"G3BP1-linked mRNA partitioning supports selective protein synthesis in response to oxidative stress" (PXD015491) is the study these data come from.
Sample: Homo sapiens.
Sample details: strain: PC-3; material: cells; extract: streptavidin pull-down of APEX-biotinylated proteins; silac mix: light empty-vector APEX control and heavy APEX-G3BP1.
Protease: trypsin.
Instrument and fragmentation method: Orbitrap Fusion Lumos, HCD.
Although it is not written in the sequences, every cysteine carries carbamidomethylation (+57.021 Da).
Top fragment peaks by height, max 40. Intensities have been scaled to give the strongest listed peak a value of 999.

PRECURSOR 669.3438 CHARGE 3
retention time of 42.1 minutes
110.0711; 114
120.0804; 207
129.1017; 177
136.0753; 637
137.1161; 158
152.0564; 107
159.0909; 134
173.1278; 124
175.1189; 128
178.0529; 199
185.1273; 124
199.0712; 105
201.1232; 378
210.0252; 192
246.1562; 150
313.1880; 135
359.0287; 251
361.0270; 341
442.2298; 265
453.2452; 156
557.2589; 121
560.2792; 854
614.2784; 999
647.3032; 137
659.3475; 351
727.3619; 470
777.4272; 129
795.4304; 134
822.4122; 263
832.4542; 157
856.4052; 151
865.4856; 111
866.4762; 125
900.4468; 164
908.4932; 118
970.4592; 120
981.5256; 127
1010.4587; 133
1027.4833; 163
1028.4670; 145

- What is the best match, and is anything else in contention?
  ESLK[+8.0142]ELSLAGNELGDEGAR[+10.0083]
Conf.: confident, 99%

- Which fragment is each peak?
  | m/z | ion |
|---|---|
| 185.1273 | y1 |
| 199.0712 | b2-H2O |
| 313.1880 | y3 |
| 442.2298 | y4 |
| 557.2589 | y5 |
| 614.2784 | y6 |
| 727.3619 | y7 |
| 777.4272 | b7-H2O |
| 795.4304 | b7 |
| 856.4052 | y8 |
| 970.4592 | y9 |
| 1010.4587 | y10-NH3 |
| 1027.4833 | y10 |

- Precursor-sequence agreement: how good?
  The error is +0.6 ppm relative to the theoretical m/z of 669.3434.

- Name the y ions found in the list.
  y1, y3, y4, y5, y6, y7, y8, y9 and y10.

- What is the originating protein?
  Ribonuclease inhibitor (RNH1, P13489), residues 284 to 302.